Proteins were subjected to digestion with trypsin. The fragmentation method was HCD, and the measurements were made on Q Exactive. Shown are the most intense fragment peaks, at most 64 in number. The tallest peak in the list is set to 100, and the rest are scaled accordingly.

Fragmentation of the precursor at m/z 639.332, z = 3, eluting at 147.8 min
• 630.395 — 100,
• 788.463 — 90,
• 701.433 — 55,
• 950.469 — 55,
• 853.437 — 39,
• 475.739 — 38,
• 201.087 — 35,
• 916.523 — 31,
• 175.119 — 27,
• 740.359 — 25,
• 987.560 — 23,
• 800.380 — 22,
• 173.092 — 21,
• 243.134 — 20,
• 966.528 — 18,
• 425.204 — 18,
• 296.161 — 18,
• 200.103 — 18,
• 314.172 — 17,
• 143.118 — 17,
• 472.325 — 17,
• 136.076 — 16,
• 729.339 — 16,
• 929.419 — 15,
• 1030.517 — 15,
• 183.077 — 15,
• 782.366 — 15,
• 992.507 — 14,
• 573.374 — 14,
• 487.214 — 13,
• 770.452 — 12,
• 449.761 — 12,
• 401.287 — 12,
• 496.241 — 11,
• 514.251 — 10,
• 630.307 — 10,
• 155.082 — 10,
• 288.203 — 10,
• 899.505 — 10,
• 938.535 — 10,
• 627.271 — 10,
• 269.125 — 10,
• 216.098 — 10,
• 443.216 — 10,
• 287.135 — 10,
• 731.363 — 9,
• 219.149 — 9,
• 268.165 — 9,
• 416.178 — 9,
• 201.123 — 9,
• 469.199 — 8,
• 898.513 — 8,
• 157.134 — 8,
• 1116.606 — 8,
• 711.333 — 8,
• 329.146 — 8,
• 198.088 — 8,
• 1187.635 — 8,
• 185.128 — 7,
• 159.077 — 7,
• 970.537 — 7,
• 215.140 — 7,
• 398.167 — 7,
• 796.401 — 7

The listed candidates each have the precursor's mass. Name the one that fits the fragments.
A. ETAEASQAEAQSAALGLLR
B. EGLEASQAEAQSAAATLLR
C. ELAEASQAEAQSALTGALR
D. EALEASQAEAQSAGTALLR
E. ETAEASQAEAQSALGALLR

EALEASQAEAQSAGTALLR, listed as D.

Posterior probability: 0.99
Labelled peaks: y1 175.119 | y2 288.203 | y3 401.287 | y4 472.325 | y5 573.374 | y6 630.395 | y7 701.433 | y8 788.463 | y9 916.523 | y10 987.560 | y11 1116.606 | y12 1187.635 | b2 201.087 | b3 314.172 | b4 443.216 | b5 514.251 | b7 729.339 | b8 800.380 | b9 929.419 | y8-H2O 770.452 | y9-H2O 898.513 | y9-NH3 899.505 | y9-H2O^2+ 449.761 | y10-NH3 970.537 | b2-H2O 183.077 | b3-H2O 296.161 | b4-H2O 425.204 | b5-H2O 496.241 | b7-H2O 711.333 | b8-H2O 782.366 | a2 173.092 | int AL-CO 157.134 | int AS 159.077 | int AL 185.128 | int SQ-H2O 198.088 | int QA 200.103 | int LE-CO 215.140 | int SQ 216.098 | int LE 243.134 | int ASQ-H2O 269.125 | int ASQ 287.135 | int QAE 329.146 | int EASQ 416.178